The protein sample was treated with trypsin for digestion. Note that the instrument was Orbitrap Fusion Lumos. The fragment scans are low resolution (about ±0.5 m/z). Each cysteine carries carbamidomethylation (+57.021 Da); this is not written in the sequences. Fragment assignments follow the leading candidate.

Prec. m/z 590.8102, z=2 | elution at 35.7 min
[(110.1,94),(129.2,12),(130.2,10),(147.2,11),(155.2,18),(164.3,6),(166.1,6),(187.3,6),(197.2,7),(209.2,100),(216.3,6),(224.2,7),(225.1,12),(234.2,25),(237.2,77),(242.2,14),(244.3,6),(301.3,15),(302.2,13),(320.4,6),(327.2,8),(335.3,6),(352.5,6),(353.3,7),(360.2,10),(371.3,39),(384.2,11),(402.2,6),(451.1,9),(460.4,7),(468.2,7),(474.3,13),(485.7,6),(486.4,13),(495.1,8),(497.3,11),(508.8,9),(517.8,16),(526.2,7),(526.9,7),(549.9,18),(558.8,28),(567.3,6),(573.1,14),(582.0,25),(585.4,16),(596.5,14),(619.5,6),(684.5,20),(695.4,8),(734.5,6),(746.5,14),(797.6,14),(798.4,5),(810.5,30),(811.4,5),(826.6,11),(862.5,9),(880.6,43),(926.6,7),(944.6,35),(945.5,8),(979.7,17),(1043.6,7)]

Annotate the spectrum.
- y1-H2O, 129.2
- y1, 147.2
- a2, 209.2
- y2-H2O, 216.3
- y2, 234.2
- b2, 237.2
- y3-H2O, 353.3
- y3, 371.3
- b3, 384.2
- y4-H2O, 468.2
- b8++, 474.3
- y4, 486.4
- b4, 497.3
- y5-H2O, 567.3
- precursor-H2O++, 582.0
- y5, 585.4
- b5, 596.5
- y6, 684.5
- b6, 695.4
- y7, 797.6
- y7 iso1, 798.4
- b7, 810.5
- b7 iso1, 811.4
- y8-H2O, 926.6
- y8, 944.6
- y8 iso1, 945.5
- y9, 1043.6

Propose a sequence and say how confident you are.
* HVM(ox)LVVDHSK (prob. 99%)

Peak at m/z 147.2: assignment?
You are looking at y1 at m/z 147.2, which corresponds to the last residue (K), charge 1+.

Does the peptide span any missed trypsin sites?
Zero.

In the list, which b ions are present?
b2, b3, b4, b5, b6, b7 and b8.

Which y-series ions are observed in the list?
y1, y2, y3, y4, y5, y6, y7, y8 and y9.